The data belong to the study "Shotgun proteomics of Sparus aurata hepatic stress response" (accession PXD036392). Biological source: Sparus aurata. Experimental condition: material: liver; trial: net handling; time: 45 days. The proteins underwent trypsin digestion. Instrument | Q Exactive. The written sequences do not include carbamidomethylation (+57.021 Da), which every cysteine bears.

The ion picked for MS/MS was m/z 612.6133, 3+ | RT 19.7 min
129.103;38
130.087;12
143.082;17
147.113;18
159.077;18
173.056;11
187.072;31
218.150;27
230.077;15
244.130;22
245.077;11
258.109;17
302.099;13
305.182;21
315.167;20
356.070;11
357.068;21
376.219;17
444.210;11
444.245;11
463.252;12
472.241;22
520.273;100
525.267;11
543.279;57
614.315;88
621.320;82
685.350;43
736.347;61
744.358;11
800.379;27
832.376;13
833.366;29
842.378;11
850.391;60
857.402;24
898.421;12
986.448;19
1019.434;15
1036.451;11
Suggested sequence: KDEVAAADGENDTGSASAK
Confidence: 99%
Calculated mass: 1834.8181 Da; Precursor error: -0.0 ppm; Bonds covered: 16 of 18; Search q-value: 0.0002; Protein match: DNA-(apurinic or apyrimidinic site) endonuclease (APEX1, A0A671VI81); Residues: 66-84; Precursor neutral mass: 1834.818 Da; Residues whose order the peaks leave open: K1-D2, E3-V4
Labelled peaks: y6 520.273, b6 614.315, y7 621.320, y8 736.347, y9 850.391, b5 543.279, b7 685.350, y1-18 129.103, internal-AD 187.072, y9-17 833.366, b8 800.379, y2 218.150, b9 857.402, b2 244.130, b4 472.241, y3 305.182, b10 986.448, y1 147.113, internal-TG 159.077, y4 376.219, internal-AA 143.082, internal-AAD 258.109, y11-17 1019.434, internal-ND 230.077, y9-18 832.376, internal-DGE 302.099, y1-17 130.087, y5 463.252, y11 1036.451, internal-DE 245.077, a4 444.245, b5-18 525.267, internal-DG 173.056